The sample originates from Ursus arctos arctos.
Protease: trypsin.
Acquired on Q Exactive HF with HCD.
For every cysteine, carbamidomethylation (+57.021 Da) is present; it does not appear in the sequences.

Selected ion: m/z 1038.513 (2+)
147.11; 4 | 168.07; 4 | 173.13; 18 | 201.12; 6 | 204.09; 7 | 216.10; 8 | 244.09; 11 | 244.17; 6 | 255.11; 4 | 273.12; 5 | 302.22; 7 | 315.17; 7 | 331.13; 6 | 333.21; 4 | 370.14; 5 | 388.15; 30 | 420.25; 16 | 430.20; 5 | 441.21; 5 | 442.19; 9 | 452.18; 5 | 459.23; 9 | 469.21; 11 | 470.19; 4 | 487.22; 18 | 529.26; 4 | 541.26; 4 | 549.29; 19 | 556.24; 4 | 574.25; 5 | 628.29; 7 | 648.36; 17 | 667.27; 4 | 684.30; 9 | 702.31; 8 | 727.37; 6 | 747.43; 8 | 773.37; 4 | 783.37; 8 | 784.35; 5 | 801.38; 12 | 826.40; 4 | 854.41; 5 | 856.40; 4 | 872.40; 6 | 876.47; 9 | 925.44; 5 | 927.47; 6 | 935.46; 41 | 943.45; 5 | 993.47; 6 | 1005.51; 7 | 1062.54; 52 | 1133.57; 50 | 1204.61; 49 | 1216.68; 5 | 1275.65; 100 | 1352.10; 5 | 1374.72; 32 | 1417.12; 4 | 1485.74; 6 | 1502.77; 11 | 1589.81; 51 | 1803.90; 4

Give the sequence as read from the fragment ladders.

Precursor neutral mass is 2075.011 Da (m/z 1038.513, charge state 2+).

y series | from C-terminus | start H2O + H+ (19.018):
y1 147.11: +128.09 = K
y3 333.21: +186.10 = a gap that may be S + V (this step gives no order)
y4 420.25: +87.04 = S
y5 549.29: +129.04 = E
y6 648.36: +99.07 = V
y7 747.43: +99.07 = V
y8 876.47: +129.04 = E
y9 1005.51: +129.04 = E
y10 1062.54: +57.03 = G
y11 1133.57: +71.03 = A
y12 1204.61: +71.04 = A
y13 1275.65: +71.04 = A
y14 1374.72: +99.07 = V
y15 1502.77: +128.05 = Q
y16 1589.81: +87.04 = S
y18 1803.90: +214.09 = a gap that may be D + V (this step gives no order)
Interval from the last y ion to the full peptide (MH+): 272.12 = a gap of unknown composition

b series from the N-terminal end, starting value H+ (1.007):
b ion 273.12: +272.11 = a gap of unknown composition
b ion 388.15: +115.03 = D
b ion 487.22: +99.07 = V
b ion 574.25: +87.03 = S
b ion 702.31: +128.06 = Q
b ion 801.38: +99.07 = V
b ion 943.45: +142.07 = a gap consistent with A + A

The steps fix <gap 272.11>DVSQVAAAGEEVVES<gap 186.10>K, where a mass stands for residues that they leave open.

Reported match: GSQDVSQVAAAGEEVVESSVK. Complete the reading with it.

272.11: GSQ, 272.112 by calculation
186.10: SV, 186.100 by calculation
The whole peptide comes to 2075.002 Da, against 2075.011 measured.

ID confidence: near certain, 99%
What each peak is: 1275.65 [y(13)], 1062.54 [y(10)], 1589.81 [y(16)], 1133.57 [y(11)], 1204.61 [y(12)], 1374.72 [y(14)], 388.15 [b(4)], 549.29 [y(5)], 487.22 [b(5)], 648.36 [y(6)], 420.25 [y(4)], 801.38 [b(8)], 244.09 [QD internal], 1502.77 [y(15)], 469.21 [b(5)-18], 876.47 [y(8)], 684.30 [b(7)-18], 216.10 [SQ internal], 747.43 [y(7)], 783.37 [b(8)-18], 702.31 [b(7)], 1005.51 [y(9)], 315.17 [VSQ internal], 1485.74 [y(15)-17], 331.13 [SQD internal], 370.14 [b(4)-18], 854.41 [b(9)-18], 784.35 [b(8)-17], 943.45 [b(10)], 925.44 [b(10)-18], 574.25 [b(6)], 273.12 [b(3)], 430.20 [SQDV internal], 255.11 [b(3)-18], 333.21 [y(3)], 147.11 [y(1)], 556.24 [b(6)-18], 1803.90 [y(18)], 470.19 [b(5)-17]